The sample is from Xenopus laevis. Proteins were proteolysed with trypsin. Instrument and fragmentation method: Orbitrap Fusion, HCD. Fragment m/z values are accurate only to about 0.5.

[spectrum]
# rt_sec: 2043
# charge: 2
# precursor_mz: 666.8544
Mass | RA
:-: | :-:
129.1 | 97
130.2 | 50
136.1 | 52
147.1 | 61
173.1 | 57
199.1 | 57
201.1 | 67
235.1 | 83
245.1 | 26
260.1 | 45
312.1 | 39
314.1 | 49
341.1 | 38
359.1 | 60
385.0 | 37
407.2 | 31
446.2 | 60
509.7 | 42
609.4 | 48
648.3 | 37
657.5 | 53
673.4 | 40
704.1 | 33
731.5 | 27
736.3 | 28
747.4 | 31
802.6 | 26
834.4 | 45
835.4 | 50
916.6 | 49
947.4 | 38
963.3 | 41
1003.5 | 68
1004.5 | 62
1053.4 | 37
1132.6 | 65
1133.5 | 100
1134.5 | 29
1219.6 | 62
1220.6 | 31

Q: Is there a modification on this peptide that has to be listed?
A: Modifications to report: none.

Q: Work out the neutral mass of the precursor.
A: Computed: 1331.694 Da. Method: (m/z − 1.00728) × 2.

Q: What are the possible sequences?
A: LSESNENISVLK
How sure: 99%

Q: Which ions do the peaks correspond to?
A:
mz,ion
147.1,y1+
260.1,y2+
359.1,y3+
446.2,y4+
673.4,y6+
802.6,y7+
916.6,y8+
1003.5,y9+
1132.6,y10+
1219.6,y11+
201.1,b2+
129.1,y1-H2O+
312.1,b3-H2O+
173.1,a2+
657.5,prec-H2O++
1220.6,y11+ M+1

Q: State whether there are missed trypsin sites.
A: No missed cleavages.